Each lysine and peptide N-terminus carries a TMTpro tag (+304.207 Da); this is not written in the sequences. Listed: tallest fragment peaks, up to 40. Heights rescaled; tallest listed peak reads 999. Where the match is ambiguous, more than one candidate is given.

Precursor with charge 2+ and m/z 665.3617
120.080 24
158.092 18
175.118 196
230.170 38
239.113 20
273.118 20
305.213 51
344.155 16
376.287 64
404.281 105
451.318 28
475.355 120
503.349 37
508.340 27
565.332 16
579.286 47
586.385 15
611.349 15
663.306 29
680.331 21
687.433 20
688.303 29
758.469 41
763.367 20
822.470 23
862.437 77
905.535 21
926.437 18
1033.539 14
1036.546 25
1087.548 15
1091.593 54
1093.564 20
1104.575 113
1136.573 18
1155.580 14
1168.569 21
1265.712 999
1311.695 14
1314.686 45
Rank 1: VVM[Oxidation]TAFADR
Confidence: 99%
Competing matches: none
PTMs: oxidation on M3 | Calculated monoisotopic mass: 1328.7083 Da | Mass error: +0.4 ppm | Matched intensity: 39% | Bonds covered: 6 of 8 | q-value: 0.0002 | Stretches of unproven order: F6-D8
Interpreted peaks: immonium F (120.080), y1-NH3 (158.092), y1 (175.118), y2-NH3 (273.118), cleaved tag (305.213), y3-NH3 (344.155), a1 (376.287), b1 (404.281), a2 (475.355), b2 (503.349), y5 (579.286), b3-CH4SO (586.385), y6-NH3 (663.306), y6 (680.331), b4-CH4SO (687.433), b5-CH4SO (758.469), y7-CH4SO (763.367), b5 (822.470), y8-CH4SO (862.437), b6-CH4SO (905.535), y8 (926.437)

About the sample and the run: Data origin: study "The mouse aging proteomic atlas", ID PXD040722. Sampled organism(s): Mus musculus. Experimental condition: strain: C57BL/6J; genotype: wild type; mixed in run: ages 6, 15, 24 and 30 months. Enzymatic digestion was performed using trypsin. Data acquired on Orbitrap Fusion Lumos.